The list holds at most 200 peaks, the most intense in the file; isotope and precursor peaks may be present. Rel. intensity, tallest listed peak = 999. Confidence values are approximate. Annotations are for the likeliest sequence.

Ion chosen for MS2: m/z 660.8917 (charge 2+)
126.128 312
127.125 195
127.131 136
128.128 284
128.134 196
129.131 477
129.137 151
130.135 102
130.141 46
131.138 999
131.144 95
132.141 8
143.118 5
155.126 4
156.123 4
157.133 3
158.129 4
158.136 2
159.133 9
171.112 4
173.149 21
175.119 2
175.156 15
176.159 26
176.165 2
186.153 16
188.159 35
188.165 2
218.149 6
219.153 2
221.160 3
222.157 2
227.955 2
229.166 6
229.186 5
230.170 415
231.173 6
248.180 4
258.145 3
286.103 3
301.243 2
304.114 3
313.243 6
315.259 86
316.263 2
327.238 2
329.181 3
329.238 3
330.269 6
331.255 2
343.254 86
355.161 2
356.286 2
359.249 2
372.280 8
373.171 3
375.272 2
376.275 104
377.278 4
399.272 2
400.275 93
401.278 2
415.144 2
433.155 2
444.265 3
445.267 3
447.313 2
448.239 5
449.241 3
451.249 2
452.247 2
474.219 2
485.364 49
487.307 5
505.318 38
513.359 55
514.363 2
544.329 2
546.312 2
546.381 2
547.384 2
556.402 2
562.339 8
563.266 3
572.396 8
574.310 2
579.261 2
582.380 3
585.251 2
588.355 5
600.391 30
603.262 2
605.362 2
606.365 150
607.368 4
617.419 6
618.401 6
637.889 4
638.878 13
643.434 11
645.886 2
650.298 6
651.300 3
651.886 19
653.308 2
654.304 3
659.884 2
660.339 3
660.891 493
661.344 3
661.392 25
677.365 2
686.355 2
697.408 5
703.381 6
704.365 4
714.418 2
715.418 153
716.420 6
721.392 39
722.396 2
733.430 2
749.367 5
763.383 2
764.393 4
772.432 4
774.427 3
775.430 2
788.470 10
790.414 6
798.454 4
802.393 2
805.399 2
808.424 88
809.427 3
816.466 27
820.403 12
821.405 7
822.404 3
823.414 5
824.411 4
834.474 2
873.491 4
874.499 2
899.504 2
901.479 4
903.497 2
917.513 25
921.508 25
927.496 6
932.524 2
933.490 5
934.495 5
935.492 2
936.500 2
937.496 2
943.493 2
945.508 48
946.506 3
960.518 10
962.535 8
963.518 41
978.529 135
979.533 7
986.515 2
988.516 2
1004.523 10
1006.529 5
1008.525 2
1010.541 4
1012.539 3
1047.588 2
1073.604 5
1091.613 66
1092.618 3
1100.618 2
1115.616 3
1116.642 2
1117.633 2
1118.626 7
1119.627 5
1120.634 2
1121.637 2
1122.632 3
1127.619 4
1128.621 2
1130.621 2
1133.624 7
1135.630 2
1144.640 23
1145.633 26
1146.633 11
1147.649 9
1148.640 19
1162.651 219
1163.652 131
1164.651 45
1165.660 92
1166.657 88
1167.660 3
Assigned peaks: 376.275 is y1, 505.318 is y2, 606.365 is y3, 721.392 is y4, 808.424 is y5, 921.508 is y6, 978.529 is y7, 343.254 is b1, 400.275 is b2, 513.359 is b3, 600.391 is b4, 715.418 is b5, 816.466 is b6, 945.508 is b7, 359.249 is y1-NH3, 487.307 is y2-H2O, 588.355 is y3-H2O, 703.381 is y4-H2O, 704.365 is y4-NH3, 790.414 is y5-H2O, 903.497 is y6-H2O, 960.518 is y7-H2O, 582.380 is b4-H2O, 697.408 is b5-H2O, 798.454 is b6-H2O, 927.496 is b7-H2O, 315.259 is a1, 372.280 is a2, 485.364 is a3, 572.396 is a4, 788.470 is a6, 917.513 is a7, 651.886 is precursor-H2O++, 660.891 is precursor++, 143.118 is internal GL-CO, 171.112 is internal GL, 258.145 is internal GLS, 286.103 is internal SDT-H2O, 304.114 is internal SDT, 373.171 is internal GLSD, 433.155 is internal SDTE, 230.170 is tag ion, 126.128 is tag reporter, 127.125 is tag reporter, 127.131 is tag reporter, 128.128 is tag reporter, 128.134 is tag reporter, 129.131 is tag reporter, 129.137 is tag reporter, 130.135 is tag reporter, 130.141 is tag reporter, 131.138 is tag reporter, 131.144 is tag reporter, 132.141 is tag reporter iso1, 231.173 is tag ion iso1, 316.263 is a1 iso1, 377.278 is y1 iso1, 401.278 is b2 iso1, 514.363 is b3 iso1, 607.368 is y3 iso1, 661.392 is precursor++ iso1, 716.420 is b5 iso1, 722.396 is y4 iso1, 809.427 is y5 iso1, 946.506 is b7 iso1, 979.533 is y7 iso1
Peptide: [TMT6plex]-LGLSDTEK[TMT6plex]
Confidence in the match: 99%
Theoretical neutral mass: 1319.7702 Da
Protein's organism: Drosophila melanogaster
Observed mass: 1319.769 Da
Order taken from the database: none

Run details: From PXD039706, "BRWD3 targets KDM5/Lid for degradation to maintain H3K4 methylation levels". Organism of origin: Drosophila melanogaster. The sample: material: embryos; time: 18-24 h after egg laying; extract: anti-HA immunoprecipitation; mixed conditions: BRWD3-HA IP and Oregon-R control IP, 3 replicates each. Proteolytic enzyme: trypsin. Spectra from Orbitrap Fusion, fragmentation method HCD.